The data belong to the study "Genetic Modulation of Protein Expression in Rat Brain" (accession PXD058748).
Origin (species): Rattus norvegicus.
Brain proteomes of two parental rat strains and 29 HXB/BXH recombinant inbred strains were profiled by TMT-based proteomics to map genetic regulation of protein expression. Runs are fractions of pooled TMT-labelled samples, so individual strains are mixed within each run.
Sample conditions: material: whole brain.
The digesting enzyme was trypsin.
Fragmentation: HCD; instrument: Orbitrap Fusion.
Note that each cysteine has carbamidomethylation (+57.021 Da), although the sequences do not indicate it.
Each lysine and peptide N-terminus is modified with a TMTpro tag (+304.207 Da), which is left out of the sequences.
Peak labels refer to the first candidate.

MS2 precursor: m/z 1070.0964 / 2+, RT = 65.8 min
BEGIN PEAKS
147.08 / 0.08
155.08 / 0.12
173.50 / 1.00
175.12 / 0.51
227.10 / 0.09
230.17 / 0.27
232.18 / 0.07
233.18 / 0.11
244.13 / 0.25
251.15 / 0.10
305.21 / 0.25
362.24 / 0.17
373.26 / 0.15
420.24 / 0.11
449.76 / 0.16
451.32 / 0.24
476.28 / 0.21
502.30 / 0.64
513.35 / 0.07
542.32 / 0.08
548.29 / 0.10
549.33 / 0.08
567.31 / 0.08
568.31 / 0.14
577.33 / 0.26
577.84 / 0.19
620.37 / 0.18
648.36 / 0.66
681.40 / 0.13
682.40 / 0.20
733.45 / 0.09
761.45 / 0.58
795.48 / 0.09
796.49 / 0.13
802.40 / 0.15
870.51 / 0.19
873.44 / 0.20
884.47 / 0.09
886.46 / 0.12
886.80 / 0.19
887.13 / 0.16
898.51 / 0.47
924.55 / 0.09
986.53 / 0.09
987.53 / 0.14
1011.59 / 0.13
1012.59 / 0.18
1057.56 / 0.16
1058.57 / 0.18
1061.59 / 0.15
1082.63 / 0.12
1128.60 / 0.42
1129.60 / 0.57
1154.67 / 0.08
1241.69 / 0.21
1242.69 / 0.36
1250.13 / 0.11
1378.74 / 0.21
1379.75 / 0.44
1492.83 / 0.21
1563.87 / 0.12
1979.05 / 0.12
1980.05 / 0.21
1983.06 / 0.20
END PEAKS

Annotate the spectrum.
175.12 → y(1)
373.26 → y(3)
502.30 → y(4)
802.40 → y(7)
873.44 → y(8)
986.53 → y(9)
1057.56 → y(10)
1128.60 → y(11)
1241.69 → y(12)
1378.74 → y(13)
362.24 → b(1)
476.28 → b(2)
577.33 → b(3)
648.36 → b(4)
761.45 → b(5)
898.51 → b(6)
1011.59 → b(7)
1082.63 → b(8)
549.33 → a(3)
620.37 → a(4)
733.45 → a(5)
870.51 → a(6)
1061.59 → precursor-17(2+)
251.15 → int. LH
305.21 → cleaved tag
1058.57 → y(10)+i
1129.60 → y(11)+i

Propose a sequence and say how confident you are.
{"GNTALHIAALAGQDEVVR": "near certain"}

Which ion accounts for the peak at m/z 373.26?
The ion y(3) accounts for m/z 373.26: the last 3 residues (VVR), charge 1+.

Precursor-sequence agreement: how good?
The calculated m/z equals 1070.0957; accordingly, the error equals +0.7 ppm.